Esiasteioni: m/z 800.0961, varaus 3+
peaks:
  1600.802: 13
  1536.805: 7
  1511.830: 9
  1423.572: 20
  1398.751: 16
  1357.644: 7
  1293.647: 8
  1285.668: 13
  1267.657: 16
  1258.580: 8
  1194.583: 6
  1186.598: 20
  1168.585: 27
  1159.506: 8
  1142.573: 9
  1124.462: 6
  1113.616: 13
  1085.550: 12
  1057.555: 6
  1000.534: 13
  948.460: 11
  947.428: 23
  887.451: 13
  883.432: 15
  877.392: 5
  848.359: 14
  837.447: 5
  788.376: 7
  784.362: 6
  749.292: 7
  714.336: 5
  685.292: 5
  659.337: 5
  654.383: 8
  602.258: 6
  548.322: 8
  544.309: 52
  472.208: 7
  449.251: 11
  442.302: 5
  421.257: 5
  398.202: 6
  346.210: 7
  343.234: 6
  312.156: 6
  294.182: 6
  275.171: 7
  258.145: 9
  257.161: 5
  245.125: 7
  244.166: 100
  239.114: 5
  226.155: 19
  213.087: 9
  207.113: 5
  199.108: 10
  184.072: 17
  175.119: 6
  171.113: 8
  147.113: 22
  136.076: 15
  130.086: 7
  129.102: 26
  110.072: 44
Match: TPLHVSAGGQHTVLLVEDPTAQK
Probability correct: 99%
Mods: none
Precursor error: +0.5 ppm
Explained intensity: 51%
Cleavages seen: 14 of 22
Neutral mass: 2397.266 Da
Residues whose order the peaks leave open: T1-P2, L3-H4, S6-H11, P19-T20
Explained peaks:
mz,ion
110.072,Imm-H
129.102,y1-H2O
130.086,y1-NH3
147.113,y1
171.113,a2
199.108,b2
213.087,internal-DP
239.114,internal-HT
257.161,y2-H2O
258.145,y2-NH3
275.171,y2
294.182,b3-H2O
346.210,y3
398.202,internal-PTAQ
421.257,a4
449.251,b4
544.309,y5
548.322,b5
659.337,y6
788.376,y7
887.451,y8
1000.534,y9
1057.555,a11
1085.550,b11
1113.616,y10
1168.585,b12-H2O
1186.598,b12
1267.657,b13-H2O
1285.668,b13
1398.751,b14
1511.830,b15

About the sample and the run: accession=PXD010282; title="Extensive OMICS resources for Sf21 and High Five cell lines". The study covers Spodoptera frugiperda and Trichoplusia ni. Sample details: strain: Sf21; material: cells; extract: tryptic peptides, high pH reversed-phase prefractionated; method: MaxQuant Andromeda peak list, HCD FTMS. The digest was prepared with trypsin. Fragment m/z values are singly charged equivalents where a charge could be assigned, and as recorded otherwise.